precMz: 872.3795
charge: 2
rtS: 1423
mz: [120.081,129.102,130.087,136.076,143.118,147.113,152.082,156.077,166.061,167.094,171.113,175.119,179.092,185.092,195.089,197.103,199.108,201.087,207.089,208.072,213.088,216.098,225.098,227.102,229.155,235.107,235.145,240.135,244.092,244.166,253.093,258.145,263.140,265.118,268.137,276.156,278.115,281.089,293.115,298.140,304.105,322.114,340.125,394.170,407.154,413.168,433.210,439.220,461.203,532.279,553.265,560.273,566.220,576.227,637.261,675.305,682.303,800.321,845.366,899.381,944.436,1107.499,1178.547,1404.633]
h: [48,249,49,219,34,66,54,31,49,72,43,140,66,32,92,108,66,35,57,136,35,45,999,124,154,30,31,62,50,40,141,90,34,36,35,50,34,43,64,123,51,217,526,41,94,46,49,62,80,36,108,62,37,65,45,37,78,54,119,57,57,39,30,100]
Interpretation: SHDPEAYVYENYEK (confident)
Modified residues: none; Chemical formula: C78H106N18O28; Error: +1.2 ppm; Matched intensity: 77%; Cleavages seen: 11 of 13; From protein: FAD/NAD(P)-binding domain-containing protein (AA0117_g1297, A0A177DY12); Protein positions: 431-444; Peptide ends: one end was not made by the enzyme
Fragment annotation: 225.098 is b2 | 340.125 is b3 | 129.102 is y1-H2O | 136.076 is imm. Y | 322.114 is b3-H2O | 253.093 is internal HD | 227.102 is internal PE | 298.140 is internal PEA | 845.366 is y6 | 197.103 is a2 | 553.265 is y4 | 1404.633 is y11 | 407.154 is internal YEN | 258.145 is y2-H2O | 461.203 is internal PEAY | 682.303 is y5 | 199.108 is internal PE-CO | 147.113 is y1 | 293.115 is internal YE | 439.220 is y3 | 560.273 is internal PEAYV | 899.381 is b8 | 944.436 is y7 | 207.089 is b2-H2O | 800.321 is b7 | 276.156 is y2 | 244.092 is internal EN | 130.087 is y1-NH3 | 413.168 is internal DPEA | 637.261 is b6 | 216.098 is internal EN-CO | 1107.499 is y8 | 566.220 is b5 | 265.118 is internal YE-CO | 201.087 is internal EA | 213.088 is internal DP | 263.140 is internal YV | 278.115 is internal NY | 185.092 is internal DP-CO | 235.145 is internal YV-CO | 1178.547 is y9 | 235.107 is internal AY

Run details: Recorded for this sample: organism: Alternaria alternata; material: resting conidia. The digesting enzyme was trypsin. Mass spectrometer used: Q Exactive.